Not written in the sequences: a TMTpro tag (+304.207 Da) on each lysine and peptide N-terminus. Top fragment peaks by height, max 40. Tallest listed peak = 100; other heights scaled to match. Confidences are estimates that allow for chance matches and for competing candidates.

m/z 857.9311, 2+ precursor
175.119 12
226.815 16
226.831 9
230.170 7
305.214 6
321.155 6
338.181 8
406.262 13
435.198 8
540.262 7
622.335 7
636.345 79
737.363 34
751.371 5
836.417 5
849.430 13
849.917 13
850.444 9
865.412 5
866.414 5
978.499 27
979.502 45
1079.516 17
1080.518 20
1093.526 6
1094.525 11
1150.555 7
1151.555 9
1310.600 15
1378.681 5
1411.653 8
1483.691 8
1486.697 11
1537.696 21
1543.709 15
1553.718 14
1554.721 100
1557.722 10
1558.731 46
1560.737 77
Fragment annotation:
ion	m/z
y1 +R	175.119
y2 +Y	338.181
y5 +ALN	636.345
y6 +D	751.371
y7 +N	865.412
y8 +I	978.499
y9 +D	1093.526
b1 +T	406.262
b3 +SE	622.335
b4 +D	737.363
b5 +I	850.444
b7 +ND	1079.516
b8 +A	1150.555
y2-NH3	321.155
y3-NH3	435.198
cleaved tag	305.214
y7 13C	866.414
b7 13C	1080.518
b8 13C	1151.555
Rank 1: TSEDINDALNYR [0.99]
Elemental formula: C66[13C]7H116N18[15N]2O27 | Intensity explained: 38% | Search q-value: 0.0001 | Neutral mass: 1713.848 Da | Order not shown by the fragments: S2-E3, L9-N10

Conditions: Proteolytic enzyme: trypsin. Recorded on Orbitrap Fusion Lumos.